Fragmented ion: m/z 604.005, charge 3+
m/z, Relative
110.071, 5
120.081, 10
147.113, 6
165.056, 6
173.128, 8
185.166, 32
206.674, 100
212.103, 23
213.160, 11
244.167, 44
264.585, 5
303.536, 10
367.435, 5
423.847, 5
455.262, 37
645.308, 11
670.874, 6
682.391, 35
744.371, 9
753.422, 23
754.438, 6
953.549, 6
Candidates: {"LVETSDVISLAGGLPNPK": "99%"}
Modifications: none
Calculated mass: 1808.9884 Da
Bond coverage: 9 of 17
Neutral mass: 1808.993 Da
Explained peaks:
147.113  y1
244.167  y2
455.262  y4
682.391  y7
753.422  y8
953.549  y10
213.160  b2
645.308  b6
744.371  b7
185.166  a2
212.103  int(PN)

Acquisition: Taxonomy: Pyrococcus furiosus. Sample details: strain: HisOnly; material: His-tag affinity eluate from cell lysate; genotype: plasmid expressing 6xHis-tag only; treatment: pulldown bait: His-tag only (control); time: 12 hours growth; medium: half-strength SME with yeast extract, peptone, pyruvate; setting: 95 °C, anaerobic. The peptides result from digestion with trypsin. The spectra were recorded on Q Exactive HF.